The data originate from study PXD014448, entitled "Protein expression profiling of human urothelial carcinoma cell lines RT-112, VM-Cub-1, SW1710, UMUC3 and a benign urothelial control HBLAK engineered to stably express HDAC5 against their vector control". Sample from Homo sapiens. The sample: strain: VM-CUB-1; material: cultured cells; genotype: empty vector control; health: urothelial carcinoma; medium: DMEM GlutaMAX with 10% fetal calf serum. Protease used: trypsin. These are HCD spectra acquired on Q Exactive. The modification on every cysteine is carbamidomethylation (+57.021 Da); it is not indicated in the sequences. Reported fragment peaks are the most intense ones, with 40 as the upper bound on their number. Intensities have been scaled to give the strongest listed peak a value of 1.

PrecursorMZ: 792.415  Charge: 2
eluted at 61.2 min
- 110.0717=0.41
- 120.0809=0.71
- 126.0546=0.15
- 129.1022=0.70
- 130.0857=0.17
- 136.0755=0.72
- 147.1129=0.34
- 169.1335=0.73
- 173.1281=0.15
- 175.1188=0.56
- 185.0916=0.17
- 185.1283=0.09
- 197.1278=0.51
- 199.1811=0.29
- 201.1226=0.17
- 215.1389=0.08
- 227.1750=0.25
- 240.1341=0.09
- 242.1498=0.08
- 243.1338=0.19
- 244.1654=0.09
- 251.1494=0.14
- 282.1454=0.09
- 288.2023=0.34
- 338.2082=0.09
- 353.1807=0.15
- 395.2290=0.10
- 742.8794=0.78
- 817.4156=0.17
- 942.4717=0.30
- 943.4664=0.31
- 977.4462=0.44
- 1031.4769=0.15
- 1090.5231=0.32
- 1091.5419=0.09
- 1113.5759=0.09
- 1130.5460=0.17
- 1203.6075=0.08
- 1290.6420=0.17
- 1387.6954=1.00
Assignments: y1 +R (175.1188) | y7 (817.4156) | y8 +C (977.4462) | y9 +L (1090.5231) | y10 +L (1203.6075) | y11 +S (1290.6420) | y12 +P (1387.6954) | y13 2+ +P (742.8794) | b2 +VP (197.1278) | a2 (169.1335) | int(SL-CO) (173.1281) | int(PS) (185.0916) | int(LL-CO) (199.1811) | int(SL) (201.1226) | int(EI-CO) (215.1389) | int(LL) (227.1750) | int(EI) (243.1338) | int(PPS) (282.1454) | int(PPSL) (395.2290)
Proposed sequence: VPPSLLCEINTNAR
Match confidence: confident, 99%
Other possibilities: n/a
Modified residues: only the fixed ones
Formula: C67H114N20O22S
Theoretical neutral mass: 1582.8137 Da
Explained intensity: 54%
Observed mass: 1582.815 Da